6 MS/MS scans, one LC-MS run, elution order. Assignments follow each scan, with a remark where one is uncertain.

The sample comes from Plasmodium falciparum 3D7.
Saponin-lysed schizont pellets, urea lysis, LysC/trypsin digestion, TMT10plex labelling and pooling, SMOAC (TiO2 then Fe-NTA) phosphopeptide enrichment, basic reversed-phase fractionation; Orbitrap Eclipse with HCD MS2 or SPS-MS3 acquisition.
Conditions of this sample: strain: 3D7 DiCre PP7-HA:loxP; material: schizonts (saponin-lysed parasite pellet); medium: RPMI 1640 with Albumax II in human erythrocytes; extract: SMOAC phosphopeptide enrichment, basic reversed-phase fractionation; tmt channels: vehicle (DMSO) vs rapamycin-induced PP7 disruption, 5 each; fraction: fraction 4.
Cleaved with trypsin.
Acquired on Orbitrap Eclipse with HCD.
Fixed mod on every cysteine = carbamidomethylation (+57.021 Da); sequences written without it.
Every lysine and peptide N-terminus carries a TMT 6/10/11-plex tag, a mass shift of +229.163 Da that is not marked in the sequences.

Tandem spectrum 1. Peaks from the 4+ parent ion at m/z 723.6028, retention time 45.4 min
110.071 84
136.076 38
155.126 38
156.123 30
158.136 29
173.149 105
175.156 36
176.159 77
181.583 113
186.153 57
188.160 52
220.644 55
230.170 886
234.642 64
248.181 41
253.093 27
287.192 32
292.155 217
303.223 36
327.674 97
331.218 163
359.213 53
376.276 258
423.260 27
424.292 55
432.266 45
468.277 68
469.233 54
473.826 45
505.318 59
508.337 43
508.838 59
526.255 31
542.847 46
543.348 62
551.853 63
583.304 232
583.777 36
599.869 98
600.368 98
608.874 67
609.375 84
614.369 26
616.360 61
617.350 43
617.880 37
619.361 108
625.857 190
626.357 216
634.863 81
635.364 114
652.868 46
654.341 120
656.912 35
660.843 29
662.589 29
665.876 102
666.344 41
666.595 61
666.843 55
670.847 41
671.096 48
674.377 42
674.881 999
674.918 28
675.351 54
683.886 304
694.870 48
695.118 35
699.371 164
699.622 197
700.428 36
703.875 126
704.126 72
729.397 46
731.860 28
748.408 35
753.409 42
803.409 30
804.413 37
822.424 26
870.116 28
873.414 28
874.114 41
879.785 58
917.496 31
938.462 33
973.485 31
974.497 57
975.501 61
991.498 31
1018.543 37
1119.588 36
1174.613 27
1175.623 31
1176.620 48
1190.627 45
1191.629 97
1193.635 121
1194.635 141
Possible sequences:
#1 THDAVS[+79.9663]DNNNSINSS[+79.9663]VNKK, probability 0.80
#2 THDAVS[+79.9663]DNNNSINS[+79.9663]SVNKK, probability 0.15
The peaks do not settle the modification site.
Explained peaks (top candidate): 376.28 y1, 424.29 y3^2+, 473.83 y4^2+, 331.22 b1, 468.28 b2, 234.64 b2^2+, 583.30 b3, 292.16 b3^2+, 654.34 b4, 327.67 b4^2+, 753.41 b5, 508.34 y5-H3PO4^2+, 551.85 y6-H3PO4^2+, 608.87 y7-H3PO4^2+, 822.42 b6-H3PO4, 469.23 b7-H3PO4^2+, 526.26 b8-H3PO4^2+, 303.22 a1, 110.07 Imm-H, 230.17 cleaved tag, 609.38 y7-H3PO4^2+ M+1

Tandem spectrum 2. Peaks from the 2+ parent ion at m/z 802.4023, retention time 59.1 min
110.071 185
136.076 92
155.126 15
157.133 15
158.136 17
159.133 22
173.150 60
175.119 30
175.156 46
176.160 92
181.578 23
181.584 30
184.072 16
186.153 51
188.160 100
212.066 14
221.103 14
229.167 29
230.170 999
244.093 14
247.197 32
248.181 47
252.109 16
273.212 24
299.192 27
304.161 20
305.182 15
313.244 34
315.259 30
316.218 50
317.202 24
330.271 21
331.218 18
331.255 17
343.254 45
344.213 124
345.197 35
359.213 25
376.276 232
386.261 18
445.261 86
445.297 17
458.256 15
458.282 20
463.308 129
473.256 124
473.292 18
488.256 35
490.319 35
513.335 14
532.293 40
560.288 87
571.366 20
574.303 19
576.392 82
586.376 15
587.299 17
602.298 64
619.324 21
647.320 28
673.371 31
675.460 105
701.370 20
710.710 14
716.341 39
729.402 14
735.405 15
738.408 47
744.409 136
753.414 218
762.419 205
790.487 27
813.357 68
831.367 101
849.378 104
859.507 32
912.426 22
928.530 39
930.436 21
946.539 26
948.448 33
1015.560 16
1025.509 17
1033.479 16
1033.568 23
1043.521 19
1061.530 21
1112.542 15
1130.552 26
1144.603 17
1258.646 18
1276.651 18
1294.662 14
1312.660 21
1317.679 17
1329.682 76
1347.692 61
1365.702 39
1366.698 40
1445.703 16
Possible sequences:
#1 NESSS[+79.9663]DVLSK, probability 0.98
Explained peaks: 376.28 y1, 463.31 y2, 576.39 y3, 675.46 y4, 790.49 y5, 344.21 b1, 473.26 b2, 560.29 b3, 647.32 b4, 445.30 y2-H2O, 859.51 y6-H3PO4, 946.54 y7-H3PO4, 1033.57 y8-H3PO4, 716.34 b5-H3PO4, 831.37 b6-H3PO4, 930.44 b7-H3PO4, 1043.52 b8-H3PO4, 1130.55 b9-H3PO4, 316.22 a1, 445.26 a2, 532.29 a3, 619.32 a4, 753.41 p-H3PO4^2+, 230.17 cleaved tag

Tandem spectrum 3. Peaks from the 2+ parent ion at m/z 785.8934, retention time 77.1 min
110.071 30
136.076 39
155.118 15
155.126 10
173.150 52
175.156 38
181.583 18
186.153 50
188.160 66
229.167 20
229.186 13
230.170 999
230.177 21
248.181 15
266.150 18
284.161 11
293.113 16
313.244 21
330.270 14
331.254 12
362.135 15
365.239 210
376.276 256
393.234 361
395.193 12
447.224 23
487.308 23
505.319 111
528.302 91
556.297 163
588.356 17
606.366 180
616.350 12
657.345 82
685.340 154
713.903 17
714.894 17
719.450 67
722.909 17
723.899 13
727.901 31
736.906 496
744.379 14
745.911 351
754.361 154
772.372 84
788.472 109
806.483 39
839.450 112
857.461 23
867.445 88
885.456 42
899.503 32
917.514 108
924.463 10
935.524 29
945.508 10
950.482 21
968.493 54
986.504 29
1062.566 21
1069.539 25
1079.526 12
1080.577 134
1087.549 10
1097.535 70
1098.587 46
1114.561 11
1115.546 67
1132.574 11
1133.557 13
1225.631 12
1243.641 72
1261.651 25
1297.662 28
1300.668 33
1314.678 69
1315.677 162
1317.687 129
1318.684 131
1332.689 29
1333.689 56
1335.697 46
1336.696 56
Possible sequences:
#1 YYES[+79.9663]ITEK, probability 0.95
Explained peaks: 376.28 y1, 505.32 y2, 606.37 y3, 719.45 y4, 393.23 b1, 556.30 b2, 685.34 b3, 487.31 y2-H2O, 588.36 y3-H2O, 788.47 y5-H3PO4, 917.51 y6-H3PO4, 1080.58 y7-H3PO4, 754.36 b4-H3PO4, 867.45 b5-H3PO4, 968.49 b6-H3PO4, 1097.54 b7-H3PO4, 365.24 a1, 528.30 a2, 657.35 a3, 736.91 p-H3PO4^2+, 293.11 internal YE, 136.08 Imm-Y, 230.17 cleaved tag

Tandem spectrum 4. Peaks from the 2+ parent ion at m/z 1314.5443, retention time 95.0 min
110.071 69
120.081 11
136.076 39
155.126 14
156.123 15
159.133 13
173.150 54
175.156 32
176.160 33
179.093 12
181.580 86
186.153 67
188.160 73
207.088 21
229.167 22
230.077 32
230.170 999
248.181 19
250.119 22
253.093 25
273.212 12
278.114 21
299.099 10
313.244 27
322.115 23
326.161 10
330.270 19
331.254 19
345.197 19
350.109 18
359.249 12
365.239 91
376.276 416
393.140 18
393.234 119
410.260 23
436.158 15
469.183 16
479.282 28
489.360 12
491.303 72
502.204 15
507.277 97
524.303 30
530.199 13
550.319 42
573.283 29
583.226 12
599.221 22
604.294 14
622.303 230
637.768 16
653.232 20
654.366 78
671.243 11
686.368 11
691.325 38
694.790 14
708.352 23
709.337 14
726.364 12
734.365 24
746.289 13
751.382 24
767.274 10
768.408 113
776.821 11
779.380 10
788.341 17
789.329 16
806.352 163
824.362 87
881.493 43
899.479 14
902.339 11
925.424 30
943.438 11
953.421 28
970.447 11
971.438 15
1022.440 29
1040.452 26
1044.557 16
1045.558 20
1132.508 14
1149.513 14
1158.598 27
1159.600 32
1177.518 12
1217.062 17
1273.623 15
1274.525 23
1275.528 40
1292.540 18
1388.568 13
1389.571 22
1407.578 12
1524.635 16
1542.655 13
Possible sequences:
#1 YNDSDFS[+79.9663]HDNY[+79.9663]INYDK, probability 0.90
#2 YNDS[+79.9663]DFS[+79.9663]HDNYINYDK, probability 0.05
The peaks do not settle the modification site.
Explained peaks (top candidate): 376.28 y1, 491.30 y2, 654.37 y3, 768.41 y4, 881.49 y5, 393.23 b1, 507.28 b2, 622.30 b3, 709.34 b4, 824.36 b5, 971.44 b6, 359.25 y1-NH3, 751.38 y4-NH3, 604.29 b3-H2O, 691.33 b4-H2O, 806.35 b5-H2O, 953.42 b6-H2O, 1040.45 b7-H3PO4, 1177.52 b8-H3PO4, 1292.54 b9-H3PO4, 365.24 a1, 479.28 a2, 943.44 a6, 230.08 internal ND, 250.12 internal NY-CO, 253.09 internal HD, 278.11 internal NY, 393.14 internal NYD, 110.07 Imm-H, 120.08 Imm-F, 136.08 Imm-Y, 230.17 cleaved tag

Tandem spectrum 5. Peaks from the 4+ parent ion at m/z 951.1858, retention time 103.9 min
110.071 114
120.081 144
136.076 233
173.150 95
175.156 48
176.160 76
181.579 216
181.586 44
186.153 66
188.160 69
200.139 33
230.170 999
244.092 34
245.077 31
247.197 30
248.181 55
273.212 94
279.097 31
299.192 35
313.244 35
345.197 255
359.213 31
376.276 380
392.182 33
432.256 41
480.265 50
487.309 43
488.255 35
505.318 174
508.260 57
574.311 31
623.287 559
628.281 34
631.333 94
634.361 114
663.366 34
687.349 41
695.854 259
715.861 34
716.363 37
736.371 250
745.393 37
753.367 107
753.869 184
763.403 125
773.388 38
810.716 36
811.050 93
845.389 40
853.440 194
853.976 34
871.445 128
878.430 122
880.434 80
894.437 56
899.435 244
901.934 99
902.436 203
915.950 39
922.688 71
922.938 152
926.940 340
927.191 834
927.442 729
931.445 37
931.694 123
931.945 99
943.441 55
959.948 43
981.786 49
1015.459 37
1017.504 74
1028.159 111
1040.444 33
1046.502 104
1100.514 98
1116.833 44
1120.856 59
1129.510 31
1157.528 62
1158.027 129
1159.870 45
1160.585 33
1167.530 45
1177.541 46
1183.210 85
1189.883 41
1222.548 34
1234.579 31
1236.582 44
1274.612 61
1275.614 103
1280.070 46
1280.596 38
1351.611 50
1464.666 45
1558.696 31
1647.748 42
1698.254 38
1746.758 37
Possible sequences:
#1 DYDLYFLDRNNQDIS[+79.9663]DDENIRDEEEK, probability 0.99
Explained peaks: 376.28 y1, 505.32 y2, 634.36 y3, 763.40 y4, 878.43 y5, 574.31 y7^2+, 631.33 y8^2+, 695.85 y9^2+, 753.37 y10^2+, 1647.75 y24^2+, 345.20 b1, 508.26 b2, 623.29 b3, 736.37 b4, 899.44 b5, 1046.50 b6, 1274.61 b8, 715.86 b9^2+, 487.31 y2-H2O, 745.39 y4-H2O, 1017.50 y6-NH3, 845.39 y12-H3PO4^2+, 901.93 y13-H3PO4^2+, 1157.53 b17-H3PO4^2+, 480.27 a2, 871.45 a5, 392.18 internal YDL, 120.08 Imm-F, 136.08 Imm-Y, 230.17 cleaved tag, 716.36 b9^2+ M+1, 753.87 y10^2+ M+1, 902.44 y13-H3PO4^2+ M+1, 1158.03 b17-H3PO4^2+ M+1

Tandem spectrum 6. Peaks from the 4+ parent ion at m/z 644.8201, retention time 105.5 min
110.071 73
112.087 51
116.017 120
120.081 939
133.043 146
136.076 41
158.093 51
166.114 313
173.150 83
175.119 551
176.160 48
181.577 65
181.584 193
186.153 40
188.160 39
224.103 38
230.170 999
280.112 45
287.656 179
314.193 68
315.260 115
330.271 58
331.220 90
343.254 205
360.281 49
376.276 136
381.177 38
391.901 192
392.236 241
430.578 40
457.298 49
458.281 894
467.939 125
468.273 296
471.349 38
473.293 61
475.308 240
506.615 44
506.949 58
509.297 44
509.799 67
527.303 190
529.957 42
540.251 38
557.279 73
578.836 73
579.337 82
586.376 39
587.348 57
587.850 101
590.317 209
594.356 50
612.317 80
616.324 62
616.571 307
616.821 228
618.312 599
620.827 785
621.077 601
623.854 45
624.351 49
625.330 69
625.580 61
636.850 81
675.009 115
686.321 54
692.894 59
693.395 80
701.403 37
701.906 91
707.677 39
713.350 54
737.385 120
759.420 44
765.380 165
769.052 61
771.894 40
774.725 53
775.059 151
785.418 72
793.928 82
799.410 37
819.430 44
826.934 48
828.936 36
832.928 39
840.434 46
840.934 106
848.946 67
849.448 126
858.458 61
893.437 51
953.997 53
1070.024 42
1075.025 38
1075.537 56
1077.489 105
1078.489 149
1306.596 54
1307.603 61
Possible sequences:
#1 IDCFQS[+79.9663]DIDKLENERR, probability 0.99
Explained peaks: 175.12 y1, 331.22 y2, 166.11 y2^2+, 287.66 y4^2+, 587.35 y7^2+, 391.90 y7^3+, 701.40 y9^2+, 467.94 y9^3+, 343.25 b1, 458.28 b2, 618.31 b3, 765.38 b4, 893.44 b5, 158.09 y1-NH3, 314.19 y2-NH3, 557.28 y4-NH3, 686.32 y5-NH3, 799.41 y6-NH3, 578.84 y7-NH3^2+, 692.89 y9-NH3^2+, 1077.49 b7-H3PO4, 315.26 a1, 590.32 a3, 737.39 a4, 586.38 internal IDK, 112.09 Imm-R-NH3, 120.08 Imm-F, 133.04 Imm-C(cam), 230.17 cleaved tag, 392.24 y7^3+ M+1, 579.34 y7-NH3^2+ M+1, 693.40 y9-NH3^2+ M+1